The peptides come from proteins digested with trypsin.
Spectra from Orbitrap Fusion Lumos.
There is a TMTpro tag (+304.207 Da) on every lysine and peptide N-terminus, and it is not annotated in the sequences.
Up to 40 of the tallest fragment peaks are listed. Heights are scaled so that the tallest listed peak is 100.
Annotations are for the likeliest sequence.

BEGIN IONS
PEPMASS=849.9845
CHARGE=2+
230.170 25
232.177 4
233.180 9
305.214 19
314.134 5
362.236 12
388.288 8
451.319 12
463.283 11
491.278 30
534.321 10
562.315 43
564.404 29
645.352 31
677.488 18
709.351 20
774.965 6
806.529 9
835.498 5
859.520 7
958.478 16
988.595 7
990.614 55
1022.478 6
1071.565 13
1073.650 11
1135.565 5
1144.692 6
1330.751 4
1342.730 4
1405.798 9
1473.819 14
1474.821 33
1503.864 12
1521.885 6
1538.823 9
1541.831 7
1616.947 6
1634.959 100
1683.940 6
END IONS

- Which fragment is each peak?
  564.404	y(2)
677.488	y(3)
806.529	y(4)
990.614	y(6)
362.236	b(1)
491.278	b(2)
562.315	b(3)
709.351	b(4)
1022.478	b(7)
1135.565	b(8)
1073.650	y(7)-64
1144.692	y(8)-64
645.352	b(4)-64
958.478	b(7)-64
1071.565	b(8)-64
1503.864	b(9)-64
463.283	a(2)
534.321	a(3)
314.134	int(PSE)
859.520	int(PSELK)
305.214	whole tag

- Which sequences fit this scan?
  GEAM[Oxidation]PSELKL (confident)